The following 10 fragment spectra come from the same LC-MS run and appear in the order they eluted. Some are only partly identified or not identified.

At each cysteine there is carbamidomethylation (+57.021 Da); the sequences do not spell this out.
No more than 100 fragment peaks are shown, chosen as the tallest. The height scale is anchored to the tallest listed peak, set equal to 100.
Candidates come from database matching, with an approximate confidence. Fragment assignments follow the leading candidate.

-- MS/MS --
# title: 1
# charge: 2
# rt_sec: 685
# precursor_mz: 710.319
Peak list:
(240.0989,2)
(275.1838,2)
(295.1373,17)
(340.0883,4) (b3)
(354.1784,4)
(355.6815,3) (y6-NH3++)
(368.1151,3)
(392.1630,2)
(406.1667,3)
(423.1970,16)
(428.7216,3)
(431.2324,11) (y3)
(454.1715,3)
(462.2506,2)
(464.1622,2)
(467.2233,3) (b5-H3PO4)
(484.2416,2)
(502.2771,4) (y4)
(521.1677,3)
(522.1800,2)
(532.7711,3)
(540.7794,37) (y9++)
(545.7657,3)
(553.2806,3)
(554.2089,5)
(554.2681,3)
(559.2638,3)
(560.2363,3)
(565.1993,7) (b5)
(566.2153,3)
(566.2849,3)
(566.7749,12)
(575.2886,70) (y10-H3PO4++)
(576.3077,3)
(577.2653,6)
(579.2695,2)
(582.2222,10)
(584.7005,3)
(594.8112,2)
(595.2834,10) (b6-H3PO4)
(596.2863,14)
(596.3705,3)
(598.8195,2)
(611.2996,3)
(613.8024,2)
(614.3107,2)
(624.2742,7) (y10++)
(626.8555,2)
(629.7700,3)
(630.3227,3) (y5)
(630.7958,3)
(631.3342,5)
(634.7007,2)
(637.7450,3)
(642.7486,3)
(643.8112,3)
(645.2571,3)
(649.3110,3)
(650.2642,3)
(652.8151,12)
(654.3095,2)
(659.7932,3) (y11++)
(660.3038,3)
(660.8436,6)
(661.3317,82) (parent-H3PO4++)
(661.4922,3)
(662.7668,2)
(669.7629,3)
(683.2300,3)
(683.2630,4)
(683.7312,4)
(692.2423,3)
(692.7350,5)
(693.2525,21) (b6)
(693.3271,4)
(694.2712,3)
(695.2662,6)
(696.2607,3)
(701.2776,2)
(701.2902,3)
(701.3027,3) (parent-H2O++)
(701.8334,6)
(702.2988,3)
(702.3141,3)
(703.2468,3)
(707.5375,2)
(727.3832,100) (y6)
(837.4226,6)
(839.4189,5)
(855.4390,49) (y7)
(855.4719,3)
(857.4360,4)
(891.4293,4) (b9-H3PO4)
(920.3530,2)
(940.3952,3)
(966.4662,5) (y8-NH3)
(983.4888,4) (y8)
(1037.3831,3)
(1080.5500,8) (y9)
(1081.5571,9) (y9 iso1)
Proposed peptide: TAS[+79.9663]PQQPQAQQR
Posterior probability: 0.99
Molecular formula: C54H91N20O23P | Backbone bonds with an ion: 9 of 11 | Residues whose order the peaks leave open: Q10-R12

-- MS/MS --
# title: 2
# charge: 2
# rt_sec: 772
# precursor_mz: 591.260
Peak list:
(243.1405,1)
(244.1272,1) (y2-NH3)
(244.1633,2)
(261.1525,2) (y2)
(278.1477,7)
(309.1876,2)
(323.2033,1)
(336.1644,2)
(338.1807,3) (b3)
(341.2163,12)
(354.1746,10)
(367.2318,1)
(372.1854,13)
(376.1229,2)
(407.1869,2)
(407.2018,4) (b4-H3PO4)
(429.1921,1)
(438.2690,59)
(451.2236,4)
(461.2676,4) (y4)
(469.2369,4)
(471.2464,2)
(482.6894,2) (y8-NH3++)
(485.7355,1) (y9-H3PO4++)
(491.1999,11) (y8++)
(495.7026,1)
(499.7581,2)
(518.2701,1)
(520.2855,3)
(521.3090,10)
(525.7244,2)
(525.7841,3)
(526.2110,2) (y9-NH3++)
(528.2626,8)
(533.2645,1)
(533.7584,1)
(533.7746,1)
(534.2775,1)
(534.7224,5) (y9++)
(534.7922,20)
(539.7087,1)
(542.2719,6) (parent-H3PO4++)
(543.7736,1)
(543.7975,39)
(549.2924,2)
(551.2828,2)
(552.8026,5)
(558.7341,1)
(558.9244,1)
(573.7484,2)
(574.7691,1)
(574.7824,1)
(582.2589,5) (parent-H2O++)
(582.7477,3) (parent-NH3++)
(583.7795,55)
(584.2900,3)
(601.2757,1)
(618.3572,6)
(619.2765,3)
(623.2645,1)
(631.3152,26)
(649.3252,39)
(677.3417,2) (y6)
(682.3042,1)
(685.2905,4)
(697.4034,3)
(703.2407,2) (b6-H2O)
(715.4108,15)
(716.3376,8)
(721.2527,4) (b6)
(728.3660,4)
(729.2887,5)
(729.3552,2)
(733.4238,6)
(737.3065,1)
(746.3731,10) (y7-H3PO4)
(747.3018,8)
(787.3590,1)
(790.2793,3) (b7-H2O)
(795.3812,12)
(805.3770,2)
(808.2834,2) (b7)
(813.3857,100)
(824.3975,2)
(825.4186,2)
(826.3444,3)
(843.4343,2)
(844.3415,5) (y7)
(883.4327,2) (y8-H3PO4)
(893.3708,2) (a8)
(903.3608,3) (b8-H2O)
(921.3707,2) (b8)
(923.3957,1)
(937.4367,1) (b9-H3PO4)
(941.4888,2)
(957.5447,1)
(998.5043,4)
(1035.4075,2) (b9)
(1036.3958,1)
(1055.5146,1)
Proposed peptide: LSHS[+79.9663]TDSLNK
Posterior probability: 0.90
Molecular formula: C45H77N14O21P | Backbone bonds with an ion: 8 of 9 | Residues whose order the peaks leave open: T5-D6

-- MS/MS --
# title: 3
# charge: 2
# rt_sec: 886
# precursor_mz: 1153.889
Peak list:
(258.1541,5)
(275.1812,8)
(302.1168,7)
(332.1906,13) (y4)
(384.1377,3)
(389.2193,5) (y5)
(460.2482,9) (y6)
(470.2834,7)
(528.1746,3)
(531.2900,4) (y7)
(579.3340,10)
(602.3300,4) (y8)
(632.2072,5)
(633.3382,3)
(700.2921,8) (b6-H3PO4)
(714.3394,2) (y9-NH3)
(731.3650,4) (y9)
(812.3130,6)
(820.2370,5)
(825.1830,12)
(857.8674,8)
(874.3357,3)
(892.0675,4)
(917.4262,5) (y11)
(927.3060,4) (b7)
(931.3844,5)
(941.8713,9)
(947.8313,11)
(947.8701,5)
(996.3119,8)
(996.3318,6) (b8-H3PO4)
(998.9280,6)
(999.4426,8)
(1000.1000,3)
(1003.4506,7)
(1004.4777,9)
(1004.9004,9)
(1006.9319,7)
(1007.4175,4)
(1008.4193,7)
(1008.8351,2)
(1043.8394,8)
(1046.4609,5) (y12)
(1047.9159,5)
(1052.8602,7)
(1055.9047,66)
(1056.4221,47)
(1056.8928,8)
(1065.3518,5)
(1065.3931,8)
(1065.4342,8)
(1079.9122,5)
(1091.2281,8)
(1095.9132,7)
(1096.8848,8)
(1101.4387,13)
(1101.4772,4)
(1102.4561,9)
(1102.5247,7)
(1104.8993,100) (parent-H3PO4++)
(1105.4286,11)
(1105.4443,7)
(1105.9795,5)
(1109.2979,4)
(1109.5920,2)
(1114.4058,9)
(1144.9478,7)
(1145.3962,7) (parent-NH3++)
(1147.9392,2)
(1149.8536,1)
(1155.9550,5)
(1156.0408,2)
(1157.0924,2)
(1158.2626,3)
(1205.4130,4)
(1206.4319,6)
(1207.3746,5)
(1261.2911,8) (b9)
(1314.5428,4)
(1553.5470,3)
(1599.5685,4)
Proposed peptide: S[+79.9663]DREETES[+79.9663]S[+79.9663]EGEEAAAGGGAK
Posterior probability: 0.75
Other candidates: SDREET[+79.9663]ES[+79.9663]S[+79.9663]EGEEAAAGGGAK [0.15]
Positional isomers that this scan does not fully resolve.

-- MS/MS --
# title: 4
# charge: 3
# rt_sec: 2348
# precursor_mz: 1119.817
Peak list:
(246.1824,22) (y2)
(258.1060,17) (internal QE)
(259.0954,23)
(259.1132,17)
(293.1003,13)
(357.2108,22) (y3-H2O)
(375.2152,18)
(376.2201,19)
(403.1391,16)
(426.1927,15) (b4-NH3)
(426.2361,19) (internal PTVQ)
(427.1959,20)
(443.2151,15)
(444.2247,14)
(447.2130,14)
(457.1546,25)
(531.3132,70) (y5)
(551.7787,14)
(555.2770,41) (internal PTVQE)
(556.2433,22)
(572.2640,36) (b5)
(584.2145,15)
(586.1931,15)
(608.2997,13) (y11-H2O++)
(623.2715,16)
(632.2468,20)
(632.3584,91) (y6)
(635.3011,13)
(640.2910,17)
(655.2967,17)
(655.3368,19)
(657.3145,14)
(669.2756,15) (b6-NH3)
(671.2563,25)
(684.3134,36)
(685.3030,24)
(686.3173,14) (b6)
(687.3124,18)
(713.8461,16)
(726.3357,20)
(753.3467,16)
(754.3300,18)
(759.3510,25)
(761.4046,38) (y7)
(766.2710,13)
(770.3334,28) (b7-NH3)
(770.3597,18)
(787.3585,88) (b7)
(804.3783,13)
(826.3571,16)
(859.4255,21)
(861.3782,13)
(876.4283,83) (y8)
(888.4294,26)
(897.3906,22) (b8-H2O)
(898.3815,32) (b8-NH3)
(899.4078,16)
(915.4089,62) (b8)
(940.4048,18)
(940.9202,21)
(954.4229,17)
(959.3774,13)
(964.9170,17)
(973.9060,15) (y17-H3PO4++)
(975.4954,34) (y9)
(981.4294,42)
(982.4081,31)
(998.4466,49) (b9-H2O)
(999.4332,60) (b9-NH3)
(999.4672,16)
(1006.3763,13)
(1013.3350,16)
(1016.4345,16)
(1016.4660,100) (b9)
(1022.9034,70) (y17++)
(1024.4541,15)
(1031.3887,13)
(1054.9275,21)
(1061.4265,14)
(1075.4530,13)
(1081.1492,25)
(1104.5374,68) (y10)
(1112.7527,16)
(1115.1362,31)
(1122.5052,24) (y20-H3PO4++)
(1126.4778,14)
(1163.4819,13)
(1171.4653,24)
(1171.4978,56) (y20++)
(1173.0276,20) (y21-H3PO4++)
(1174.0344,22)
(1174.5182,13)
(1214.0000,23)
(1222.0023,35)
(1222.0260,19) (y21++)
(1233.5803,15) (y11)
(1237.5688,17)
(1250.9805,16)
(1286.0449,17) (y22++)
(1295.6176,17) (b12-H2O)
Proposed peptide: SNIQENTQTPTVQEES[+79.9663]EEEEVDETGVEVK
Posterior probability: 0.98
Molecular formula: C133H214N35O64P | Backbone bonds with an ion: 14 of 28 | Residues whose order the peaks leave open: S1-E5, P10-V12, Q13-E18, G25-E27, V28-K29

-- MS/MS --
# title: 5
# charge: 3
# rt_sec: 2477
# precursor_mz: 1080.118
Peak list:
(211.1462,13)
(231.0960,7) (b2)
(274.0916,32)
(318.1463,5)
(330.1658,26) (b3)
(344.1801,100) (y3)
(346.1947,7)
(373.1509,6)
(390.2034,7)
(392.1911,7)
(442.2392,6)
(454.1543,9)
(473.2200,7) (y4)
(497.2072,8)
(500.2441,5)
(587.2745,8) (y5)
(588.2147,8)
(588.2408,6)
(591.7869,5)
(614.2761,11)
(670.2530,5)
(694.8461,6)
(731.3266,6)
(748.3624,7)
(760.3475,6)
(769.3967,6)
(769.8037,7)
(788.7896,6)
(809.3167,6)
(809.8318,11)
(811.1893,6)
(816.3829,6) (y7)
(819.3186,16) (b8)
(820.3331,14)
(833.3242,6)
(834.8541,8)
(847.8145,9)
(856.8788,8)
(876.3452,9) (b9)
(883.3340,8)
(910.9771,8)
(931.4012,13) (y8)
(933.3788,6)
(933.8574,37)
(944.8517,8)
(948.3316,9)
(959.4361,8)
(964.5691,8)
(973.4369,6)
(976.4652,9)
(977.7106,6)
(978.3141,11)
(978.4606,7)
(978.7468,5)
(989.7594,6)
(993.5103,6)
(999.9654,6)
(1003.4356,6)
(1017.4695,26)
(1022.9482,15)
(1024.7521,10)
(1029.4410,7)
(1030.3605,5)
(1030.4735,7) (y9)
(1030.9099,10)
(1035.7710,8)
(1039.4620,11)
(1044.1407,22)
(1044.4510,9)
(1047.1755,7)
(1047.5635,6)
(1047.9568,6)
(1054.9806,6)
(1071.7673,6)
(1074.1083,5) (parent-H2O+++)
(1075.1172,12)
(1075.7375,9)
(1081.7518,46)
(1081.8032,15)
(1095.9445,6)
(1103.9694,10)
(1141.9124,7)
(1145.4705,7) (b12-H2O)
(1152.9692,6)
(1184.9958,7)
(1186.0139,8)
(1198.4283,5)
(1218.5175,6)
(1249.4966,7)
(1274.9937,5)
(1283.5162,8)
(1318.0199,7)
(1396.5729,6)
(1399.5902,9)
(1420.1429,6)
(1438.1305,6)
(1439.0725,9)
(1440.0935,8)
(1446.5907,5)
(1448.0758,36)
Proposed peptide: TEVPGS[+79.9663]PAGTEGNCQEATGPSTVDTQNEPLD
Posterior probability: 0.85
Molecular formula: C127H201N36O59PS | Backbone bonds with an ion: 10 of 30 | Residues whose order the peaks leave open: T1-E2, P4-A8, T10-T22, T25-Q26, P29-D31

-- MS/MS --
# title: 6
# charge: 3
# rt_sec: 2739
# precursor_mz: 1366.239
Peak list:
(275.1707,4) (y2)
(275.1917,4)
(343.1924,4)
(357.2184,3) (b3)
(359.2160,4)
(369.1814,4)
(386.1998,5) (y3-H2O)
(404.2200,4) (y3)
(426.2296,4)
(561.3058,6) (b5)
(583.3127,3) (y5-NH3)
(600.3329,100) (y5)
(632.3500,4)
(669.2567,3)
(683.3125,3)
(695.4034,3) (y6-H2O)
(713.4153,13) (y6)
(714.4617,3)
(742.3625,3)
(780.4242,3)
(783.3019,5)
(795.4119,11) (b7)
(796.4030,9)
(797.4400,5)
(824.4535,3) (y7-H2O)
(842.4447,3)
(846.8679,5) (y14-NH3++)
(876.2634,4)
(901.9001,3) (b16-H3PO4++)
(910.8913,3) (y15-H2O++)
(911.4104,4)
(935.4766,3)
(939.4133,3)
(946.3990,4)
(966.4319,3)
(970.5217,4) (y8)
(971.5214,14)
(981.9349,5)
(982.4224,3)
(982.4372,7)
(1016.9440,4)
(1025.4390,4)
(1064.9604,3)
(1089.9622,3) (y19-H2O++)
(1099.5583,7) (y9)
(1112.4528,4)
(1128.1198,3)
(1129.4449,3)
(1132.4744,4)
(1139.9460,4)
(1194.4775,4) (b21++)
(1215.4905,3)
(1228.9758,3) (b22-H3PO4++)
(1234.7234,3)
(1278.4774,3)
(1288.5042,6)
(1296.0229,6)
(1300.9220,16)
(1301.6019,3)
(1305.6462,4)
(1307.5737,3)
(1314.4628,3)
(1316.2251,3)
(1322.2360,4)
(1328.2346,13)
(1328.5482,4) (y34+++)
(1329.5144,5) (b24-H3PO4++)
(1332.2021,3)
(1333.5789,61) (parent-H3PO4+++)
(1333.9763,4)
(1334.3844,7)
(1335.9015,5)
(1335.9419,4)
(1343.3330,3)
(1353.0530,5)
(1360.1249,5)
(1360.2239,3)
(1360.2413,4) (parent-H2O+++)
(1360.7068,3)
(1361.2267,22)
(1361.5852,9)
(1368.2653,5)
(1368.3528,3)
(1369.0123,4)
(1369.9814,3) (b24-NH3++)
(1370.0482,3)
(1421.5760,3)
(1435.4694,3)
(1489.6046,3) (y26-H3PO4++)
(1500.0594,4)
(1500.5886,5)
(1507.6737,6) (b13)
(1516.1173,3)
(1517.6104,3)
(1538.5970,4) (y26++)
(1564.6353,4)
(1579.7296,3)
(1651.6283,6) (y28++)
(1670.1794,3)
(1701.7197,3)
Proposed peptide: LKN[+0.9840]GFPHPEPDCNPS[+79.9663]EAASEES[+79.9663]NSEIEQEIPVEQK
Posterior probability: 0.90
Molecular formula: C166H256N44O71P2S | Backbone bonds with an ion: 13 of 34 | Residues whose order the peaks leave open: K2-N3, G4-F5, P6-H7, P8-E9, P10-N13, P14-E21, S22-I26, Q28-E29, P31-V32, Q34-K35

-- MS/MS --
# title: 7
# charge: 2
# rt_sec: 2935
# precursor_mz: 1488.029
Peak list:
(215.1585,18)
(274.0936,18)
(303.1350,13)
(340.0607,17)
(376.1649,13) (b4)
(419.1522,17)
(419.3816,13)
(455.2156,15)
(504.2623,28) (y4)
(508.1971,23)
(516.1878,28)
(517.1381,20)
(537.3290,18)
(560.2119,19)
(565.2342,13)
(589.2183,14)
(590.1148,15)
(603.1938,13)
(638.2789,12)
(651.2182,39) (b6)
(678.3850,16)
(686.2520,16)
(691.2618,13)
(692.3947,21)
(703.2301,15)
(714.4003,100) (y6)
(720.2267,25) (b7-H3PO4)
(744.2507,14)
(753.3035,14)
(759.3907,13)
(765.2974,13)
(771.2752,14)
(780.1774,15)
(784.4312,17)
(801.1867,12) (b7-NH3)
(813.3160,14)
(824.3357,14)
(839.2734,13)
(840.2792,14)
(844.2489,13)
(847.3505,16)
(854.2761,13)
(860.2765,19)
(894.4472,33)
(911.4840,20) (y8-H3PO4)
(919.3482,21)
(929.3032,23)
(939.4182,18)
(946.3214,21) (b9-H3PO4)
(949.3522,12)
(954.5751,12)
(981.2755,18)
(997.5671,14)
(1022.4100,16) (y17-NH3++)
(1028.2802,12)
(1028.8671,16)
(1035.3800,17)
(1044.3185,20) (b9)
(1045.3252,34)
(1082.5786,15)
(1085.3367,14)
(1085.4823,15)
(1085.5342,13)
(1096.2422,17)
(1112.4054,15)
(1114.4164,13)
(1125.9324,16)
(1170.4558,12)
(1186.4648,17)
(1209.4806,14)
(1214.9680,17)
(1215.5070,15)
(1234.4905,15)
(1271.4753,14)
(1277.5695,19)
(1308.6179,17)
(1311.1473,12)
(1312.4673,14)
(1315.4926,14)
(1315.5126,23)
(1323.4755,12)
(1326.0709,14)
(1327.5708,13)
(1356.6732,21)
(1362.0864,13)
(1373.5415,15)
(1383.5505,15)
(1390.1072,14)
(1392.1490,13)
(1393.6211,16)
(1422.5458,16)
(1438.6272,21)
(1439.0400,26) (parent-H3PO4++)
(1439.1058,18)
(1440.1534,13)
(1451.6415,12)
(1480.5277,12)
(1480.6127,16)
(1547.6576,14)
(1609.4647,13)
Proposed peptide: GFNGCDS[+79.9663]PEPDGEDS[+79.9663]LEQS[+79.9663]PLLEDK
Posterior probability: 0.60

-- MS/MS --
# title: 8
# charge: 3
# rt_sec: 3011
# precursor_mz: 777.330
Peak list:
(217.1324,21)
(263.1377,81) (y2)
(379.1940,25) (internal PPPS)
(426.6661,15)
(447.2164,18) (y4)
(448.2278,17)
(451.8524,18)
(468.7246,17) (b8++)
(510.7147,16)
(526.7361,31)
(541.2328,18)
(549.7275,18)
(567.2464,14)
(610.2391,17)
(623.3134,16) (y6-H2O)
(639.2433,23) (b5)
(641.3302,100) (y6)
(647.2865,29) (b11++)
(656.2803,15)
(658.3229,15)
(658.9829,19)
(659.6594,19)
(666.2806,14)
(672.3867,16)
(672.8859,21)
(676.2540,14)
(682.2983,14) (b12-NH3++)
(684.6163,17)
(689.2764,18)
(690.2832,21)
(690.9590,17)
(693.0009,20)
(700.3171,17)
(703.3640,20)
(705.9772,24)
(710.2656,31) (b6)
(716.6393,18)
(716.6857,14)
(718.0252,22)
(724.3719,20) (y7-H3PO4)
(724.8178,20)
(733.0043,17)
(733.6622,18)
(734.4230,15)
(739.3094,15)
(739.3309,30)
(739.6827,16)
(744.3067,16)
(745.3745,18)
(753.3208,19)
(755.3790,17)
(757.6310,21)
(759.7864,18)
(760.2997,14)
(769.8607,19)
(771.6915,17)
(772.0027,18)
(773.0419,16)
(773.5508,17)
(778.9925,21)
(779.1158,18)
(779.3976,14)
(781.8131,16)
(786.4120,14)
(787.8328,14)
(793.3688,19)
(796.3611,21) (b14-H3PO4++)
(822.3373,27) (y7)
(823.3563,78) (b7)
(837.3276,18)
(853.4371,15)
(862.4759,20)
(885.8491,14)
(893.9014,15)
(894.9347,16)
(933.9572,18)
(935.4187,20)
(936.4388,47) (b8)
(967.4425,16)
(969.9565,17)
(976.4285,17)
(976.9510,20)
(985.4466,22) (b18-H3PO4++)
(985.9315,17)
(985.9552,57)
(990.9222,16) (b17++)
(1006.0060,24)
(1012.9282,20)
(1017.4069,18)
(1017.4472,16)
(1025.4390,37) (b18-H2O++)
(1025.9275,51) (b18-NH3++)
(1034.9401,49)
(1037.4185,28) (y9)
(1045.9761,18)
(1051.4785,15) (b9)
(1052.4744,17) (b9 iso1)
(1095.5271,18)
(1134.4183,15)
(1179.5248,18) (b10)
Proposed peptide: HEDEQALLDQNSQT[+79.9663]PPPSPF
Posterior probability: 0.85
Other candidates: HEDEQALLDQNS[+79.9663]QTPPPSPF [0.15]
Positional isomers that this scan does not fully resolve.
Molecular formula: C97H145N26O39P | Backbone bonds with an ion: 12 of 19 | Residues whose order the peaks leave open: H1-Q5, S12-Q13, P19-F20

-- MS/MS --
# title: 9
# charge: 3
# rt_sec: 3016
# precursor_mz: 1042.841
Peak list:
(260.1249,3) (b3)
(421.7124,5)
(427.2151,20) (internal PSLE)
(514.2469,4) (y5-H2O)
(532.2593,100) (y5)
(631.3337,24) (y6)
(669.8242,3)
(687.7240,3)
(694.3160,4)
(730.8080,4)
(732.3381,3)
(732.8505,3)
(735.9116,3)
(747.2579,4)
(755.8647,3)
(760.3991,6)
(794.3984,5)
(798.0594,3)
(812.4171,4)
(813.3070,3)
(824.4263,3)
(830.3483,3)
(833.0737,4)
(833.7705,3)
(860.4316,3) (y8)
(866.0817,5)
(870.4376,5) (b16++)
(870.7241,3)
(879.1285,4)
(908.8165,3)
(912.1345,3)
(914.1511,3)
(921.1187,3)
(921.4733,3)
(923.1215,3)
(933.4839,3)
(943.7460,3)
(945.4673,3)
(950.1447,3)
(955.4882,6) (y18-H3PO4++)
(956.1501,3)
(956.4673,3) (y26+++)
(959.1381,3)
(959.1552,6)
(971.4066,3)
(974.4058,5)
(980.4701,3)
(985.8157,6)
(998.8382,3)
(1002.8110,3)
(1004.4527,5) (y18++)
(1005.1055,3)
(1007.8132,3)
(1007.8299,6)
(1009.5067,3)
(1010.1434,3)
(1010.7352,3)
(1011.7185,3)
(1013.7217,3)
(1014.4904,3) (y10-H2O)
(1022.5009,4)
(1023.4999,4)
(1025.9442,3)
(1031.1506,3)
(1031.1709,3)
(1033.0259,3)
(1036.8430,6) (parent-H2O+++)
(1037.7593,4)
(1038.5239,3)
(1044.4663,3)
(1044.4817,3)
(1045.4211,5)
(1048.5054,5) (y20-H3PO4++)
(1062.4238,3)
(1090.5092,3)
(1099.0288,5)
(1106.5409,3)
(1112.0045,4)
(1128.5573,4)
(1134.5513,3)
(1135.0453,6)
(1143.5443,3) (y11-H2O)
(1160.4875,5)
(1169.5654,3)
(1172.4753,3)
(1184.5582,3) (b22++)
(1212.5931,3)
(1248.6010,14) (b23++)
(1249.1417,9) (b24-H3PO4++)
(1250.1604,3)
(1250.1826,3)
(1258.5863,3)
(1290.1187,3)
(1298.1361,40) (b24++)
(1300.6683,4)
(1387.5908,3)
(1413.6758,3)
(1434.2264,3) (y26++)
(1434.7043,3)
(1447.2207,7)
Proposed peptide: TASPLPLRPDAPVEKS[+79.9663]PEETATQVPSLES
Posterior probability: 0.80

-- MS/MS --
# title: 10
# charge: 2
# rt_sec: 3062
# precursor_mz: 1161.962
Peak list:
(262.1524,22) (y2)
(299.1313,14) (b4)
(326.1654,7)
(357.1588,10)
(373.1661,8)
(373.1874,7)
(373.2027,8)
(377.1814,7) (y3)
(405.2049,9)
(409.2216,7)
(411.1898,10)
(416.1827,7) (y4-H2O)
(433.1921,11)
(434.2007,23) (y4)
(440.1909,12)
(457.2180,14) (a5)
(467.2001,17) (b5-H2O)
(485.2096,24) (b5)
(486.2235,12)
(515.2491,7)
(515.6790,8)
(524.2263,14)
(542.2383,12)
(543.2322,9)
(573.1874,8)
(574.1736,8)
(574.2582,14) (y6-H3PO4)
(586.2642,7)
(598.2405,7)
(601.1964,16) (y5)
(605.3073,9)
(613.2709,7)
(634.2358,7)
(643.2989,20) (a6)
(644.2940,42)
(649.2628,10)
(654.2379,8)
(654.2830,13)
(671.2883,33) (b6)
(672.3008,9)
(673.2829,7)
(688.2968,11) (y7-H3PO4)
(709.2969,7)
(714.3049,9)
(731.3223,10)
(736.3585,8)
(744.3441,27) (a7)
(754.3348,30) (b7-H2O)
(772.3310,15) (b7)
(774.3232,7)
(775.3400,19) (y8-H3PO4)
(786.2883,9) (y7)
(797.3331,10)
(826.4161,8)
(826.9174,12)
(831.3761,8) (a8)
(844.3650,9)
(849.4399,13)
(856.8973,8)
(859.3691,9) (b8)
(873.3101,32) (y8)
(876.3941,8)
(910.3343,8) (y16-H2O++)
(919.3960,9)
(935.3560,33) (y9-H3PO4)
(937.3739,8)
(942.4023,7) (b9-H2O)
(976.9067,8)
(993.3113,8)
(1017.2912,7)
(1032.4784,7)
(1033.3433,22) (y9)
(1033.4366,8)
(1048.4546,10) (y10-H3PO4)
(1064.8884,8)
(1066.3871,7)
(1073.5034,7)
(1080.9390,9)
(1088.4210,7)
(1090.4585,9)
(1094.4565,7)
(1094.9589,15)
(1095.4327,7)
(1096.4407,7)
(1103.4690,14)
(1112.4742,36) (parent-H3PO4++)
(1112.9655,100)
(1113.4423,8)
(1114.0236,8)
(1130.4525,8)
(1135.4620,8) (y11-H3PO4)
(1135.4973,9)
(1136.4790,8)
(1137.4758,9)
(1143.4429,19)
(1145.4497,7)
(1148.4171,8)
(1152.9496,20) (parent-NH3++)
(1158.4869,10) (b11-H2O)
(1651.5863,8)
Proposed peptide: GPGSWWTSTESLCSNAS[+79.9663]GDSR via the M+1 peak
Posterior probability: 0.99
Molecular formula: C92H137N28O39PS | Backbone bonds with an ion: 12 of 20 | Residues whose order the peaks leave open: G1-S4, T9-L12, N15-A16, S20-R21

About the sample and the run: Organism of origin: Homo sapiens. Cleavage enzyme: trypsin. The experiment used autoflex as its mass spectrometer.